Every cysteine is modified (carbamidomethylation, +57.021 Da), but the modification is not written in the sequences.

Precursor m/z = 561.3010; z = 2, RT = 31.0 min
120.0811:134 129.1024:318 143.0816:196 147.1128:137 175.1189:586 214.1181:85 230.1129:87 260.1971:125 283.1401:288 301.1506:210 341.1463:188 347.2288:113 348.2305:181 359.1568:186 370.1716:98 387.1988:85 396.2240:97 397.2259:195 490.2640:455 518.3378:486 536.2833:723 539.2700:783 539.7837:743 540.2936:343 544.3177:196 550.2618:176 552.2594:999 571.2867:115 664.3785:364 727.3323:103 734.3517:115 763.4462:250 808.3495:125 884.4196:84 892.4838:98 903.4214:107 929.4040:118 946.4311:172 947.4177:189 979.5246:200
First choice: (+43.01)-VSEVKPTYR (0.85); or anything else (0.15)
Mods: carbamylation on the N-terminus
Chemical formula: C49H80N14O16
Error: -0.2 ppm
Cleavages seen: 6 of 8
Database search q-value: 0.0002
From protein: Transcriptional activator protein Pur-alpha (Pura, P42669)
Location: 245-253
Measured neutral mass: 1120.587 Da
Stretches of unproven order: P6-Y8
Peak assignments:
143.08,b1
175.12,y1
230.11,b2
341.15,b3-H2O
359.16,b3
490.26,y8(2+)
536.28,y4
664.38,y5
763.45,y6
892.48,y7
979.52,y8

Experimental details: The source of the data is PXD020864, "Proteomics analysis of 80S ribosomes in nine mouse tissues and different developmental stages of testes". The biological source of the sample is Mus musculus. Conditions of this sample: material: kidney; time: adult; extract: 80S ribosome (monosome) proteins. The proteins underwent trypsin digestion. Recorded with HCD fragmentation (instrument: Orbitrap Fusion Lumos).